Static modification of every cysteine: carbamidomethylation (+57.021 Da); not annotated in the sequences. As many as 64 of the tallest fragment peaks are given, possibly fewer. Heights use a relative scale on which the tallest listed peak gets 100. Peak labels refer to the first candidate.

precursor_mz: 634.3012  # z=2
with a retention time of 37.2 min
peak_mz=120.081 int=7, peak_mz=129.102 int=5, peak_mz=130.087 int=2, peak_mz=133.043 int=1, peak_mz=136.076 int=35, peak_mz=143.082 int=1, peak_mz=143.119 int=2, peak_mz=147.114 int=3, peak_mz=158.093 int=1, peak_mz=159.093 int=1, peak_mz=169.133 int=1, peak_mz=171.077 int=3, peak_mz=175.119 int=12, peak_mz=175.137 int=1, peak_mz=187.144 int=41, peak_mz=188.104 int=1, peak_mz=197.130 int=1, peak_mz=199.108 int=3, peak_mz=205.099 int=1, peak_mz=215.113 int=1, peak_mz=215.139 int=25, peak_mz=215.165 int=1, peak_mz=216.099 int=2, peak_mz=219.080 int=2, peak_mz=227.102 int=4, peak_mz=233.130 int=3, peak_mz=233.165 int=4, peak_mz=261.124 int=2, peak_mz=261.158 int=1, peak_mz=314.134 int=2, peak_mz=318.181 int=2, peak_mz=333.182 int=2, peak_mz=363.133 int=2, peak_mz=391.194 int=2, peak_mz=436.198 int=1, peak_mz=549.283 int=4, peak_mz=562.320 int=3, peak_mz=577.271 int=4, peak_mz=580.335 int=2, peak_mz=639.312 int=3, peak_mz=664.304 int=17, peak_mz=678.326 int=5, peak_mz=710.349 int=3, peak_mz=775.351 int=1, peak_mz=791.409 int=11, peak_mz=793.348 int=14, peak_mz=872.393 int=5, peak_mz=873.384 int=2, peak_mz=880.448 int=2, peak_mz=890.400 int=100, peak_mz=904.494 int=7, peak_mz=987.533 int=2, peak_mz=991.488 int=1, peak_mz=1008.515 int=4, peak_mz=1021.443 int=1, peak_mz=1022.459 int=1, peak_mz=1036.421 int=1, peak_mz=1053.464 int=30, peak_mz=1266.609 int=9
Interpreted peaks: y1+ +R 175.119; y3+ +TD 391.194; y4+ +W 577.271; y5+ +S 664.304; y6+ +E 793.348; y7+ +P 890.400; y8+ +Y 1053.464; b2+ +TL 215.139; y1-NH3+ 158.093; y7-H2O+ 872.393; b2-H2O+ 197.130; a2+ 187.144; internal-PE-CO 199.108; internal-PE 227.102; internal-YP-CO 233.130; internal-YP 261.124; internal-PES 314.134; imm Y 136.076; imm W 159.093
Matches:
1. TLYPESWTDR	0.99
Monoisotopic mass: 1266.5881 Da
Error: -0.2 ppm
Bonds covered: 7 of 9
Protein match: Netrin-4 (NTN4, Q9HB63)
Protein positions: 565-574
Protein's organism: Homo sapiens
Residues whose order the peaks leave open: T1-L2, T8-D9

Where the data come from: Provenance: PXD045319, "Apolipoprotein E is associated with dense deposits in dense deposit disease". The biological source of the sample is Homo sapiens. The sample: material: laser-microdissected glomeruli (FFPE kidney biopsy). The sample was digested using trypsin.